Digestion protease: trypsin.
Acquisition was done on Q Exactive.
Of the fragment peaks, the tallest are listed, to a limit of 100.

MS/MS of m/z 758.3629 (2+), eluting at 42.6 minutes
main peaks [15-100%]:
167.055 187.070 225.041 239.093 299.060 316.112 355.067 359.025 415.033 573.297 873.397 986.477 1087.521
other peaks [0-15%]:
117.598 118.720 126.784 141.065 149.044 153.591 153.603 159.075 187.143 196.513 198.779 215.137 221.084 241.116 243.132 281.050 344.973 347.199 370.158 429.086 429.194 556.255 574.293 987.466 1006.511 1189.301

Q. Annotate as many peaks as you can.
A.
- 347.20: y3 +ATR
- 573.30: y5 +PE
- 873.40: y8 +DGQ
- 986.48: y9 +L
- 1087.52: y10 +T
- 187.07: b2 +GE
- 316.11: b3 +E
- 429.19: b4 +L
- 159.08: a2

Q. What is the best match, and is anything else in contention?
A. GEELTLDGQPEATR (very strong)

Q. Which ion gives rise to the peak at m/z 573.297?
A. m/z 573.297, ion y5, the last 5 residues (PEATR), charge 1+.

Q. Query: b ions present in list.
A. b2, b3 and b4.

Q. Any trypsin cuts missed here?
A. None.

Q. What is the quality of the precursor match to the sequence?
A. Calculation gives m/z 758.3679, hence an error of -6.6 ppm.